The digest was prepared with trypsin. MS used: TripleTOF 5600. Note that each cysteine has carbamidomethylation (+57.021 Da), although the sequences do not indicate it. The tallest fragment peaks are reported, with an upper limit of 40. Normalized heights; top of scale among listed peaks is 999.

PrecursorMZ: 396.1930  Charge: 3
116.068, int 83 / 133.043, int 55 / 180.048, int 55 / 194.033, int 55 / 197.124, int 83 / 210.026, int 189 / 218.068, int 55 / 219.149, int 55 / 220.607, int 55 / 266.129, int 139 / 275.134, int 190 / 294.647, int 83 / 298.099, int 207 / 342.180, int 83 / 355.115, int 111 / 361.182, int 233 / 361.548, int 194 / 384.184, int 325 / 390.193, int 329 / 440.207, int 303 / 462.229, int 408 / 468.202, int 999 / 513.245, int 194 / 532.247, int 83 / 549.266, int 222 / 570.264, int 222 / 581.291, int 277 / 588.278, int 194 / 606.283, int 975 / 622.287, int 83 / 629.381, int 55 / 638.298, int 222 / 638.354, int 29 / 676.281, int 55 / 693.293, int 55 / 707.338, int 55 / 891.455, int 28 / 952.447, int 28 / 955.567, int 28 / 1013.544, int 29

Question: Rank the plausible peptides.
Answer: HCGLLGSTGER (confident, 99%)

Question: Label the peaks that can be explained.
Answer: 133.043 Imm-C(cam); 266.129 y5-H2O++; 275.134 y5++; 298.099 b2; 355.115 b3; 361.182 y3; 390.193 parent-H2O+++; 440.207 a4; 462.229 y4; 468.202 b4; 549.266 y5; 581.291 b5; 588.278 y6-H2O; 606.283 y6; 638.298 b6; 707.338 b7-H2O

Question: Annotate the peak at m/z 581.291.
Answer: What appears at m/z 581.291 is b5, namely the first 5 residues (HCGLL), charge 1+.